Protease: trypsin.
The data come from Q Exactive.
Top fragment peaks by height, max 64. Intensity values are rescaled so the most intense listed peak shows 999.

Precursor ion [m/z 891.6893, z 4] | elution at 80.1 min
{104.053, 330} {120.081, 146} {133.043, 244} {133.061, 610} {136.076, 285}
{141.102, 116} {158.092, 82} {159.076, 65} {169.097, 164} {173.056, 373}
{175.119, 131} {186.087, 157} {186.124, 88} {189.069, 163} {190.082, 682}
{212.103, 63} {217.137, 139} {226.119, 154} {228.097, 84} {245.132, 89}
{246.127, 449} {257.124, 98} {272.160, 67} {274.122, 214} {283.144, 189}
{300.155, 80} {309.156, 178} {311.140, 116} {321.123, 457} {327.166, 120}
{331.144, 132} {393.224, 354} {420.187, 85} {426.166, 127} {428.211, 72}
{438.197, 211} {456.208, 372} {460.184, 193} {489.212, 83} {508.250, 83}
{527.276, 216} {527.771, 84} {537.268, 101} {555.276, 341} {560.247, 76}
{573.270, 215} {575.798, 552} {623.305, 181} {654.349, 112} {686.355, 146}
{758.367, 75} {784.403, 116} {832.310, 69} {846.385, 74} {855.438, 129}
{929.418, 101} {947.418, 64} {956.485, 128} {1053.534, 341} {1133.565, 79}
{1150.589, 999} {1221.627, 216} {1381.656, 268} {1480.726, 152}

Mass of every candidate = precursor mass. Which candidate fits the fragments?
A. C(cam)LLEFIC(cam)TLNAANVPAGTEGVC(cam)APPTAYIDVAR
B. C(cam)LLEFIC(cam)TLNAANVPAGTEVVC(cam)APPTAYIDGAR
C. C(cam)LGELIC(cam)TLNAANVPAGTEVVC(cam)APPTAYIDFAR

C, namely C(cam)LGELIC(cam)TLNAANVPAGTEVVC(cam)APPTAYIDFAR. The number of matched b and y ions is 3 for A, 3 for B and 19 for C.

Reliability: 99%
Ion assignments:
m/z 1150.589: y(10)
m/z 575.798: y(10) 2+
m/z 246.127: a(2)
m/z 456.208: int PAGTE
m/z 393.224: y(3)
m/z 1053.534: y(9)
m/z 555.276: int PAGTEV
m/z 136.076: imm. Y
m/z 1381.656: y(12)
m/z 133.043: a(1)
m/z 527.276: y(9) 2+
m/z 1221.627: y(11)
m/z 573.270: b(5)
m/z 274.122: b(2)
m/z 460.184: b(4)
m/z 169.097: int PA
m/z 186.087: int NA
m/z 226.119: int PAG
m/z 1480.726: y(13)
m/z 120.081: imm. F
m/z 686.355: b(6)
m/z 331.144: b(3)
m/z 175.119: y(1)
m/z 855.438: y(7)
m/z 956.485: y(8)
m/z 327.166: int PAGT
m/z 141.102: int PA-CO
m/z 784.403: y(6)
m/z 929.418: b(8)-H2O
m/z 257.124: int NAA
m/z 489.212: int C(cam)TLN
m/z 508.250: y(4)
m/z 158.092: y(1)-NH3
m/z 300.155: int LGE
m/z 1133.565: y(10)-NH3
m/z 846.385: b(7)
m/z 159.076: int GT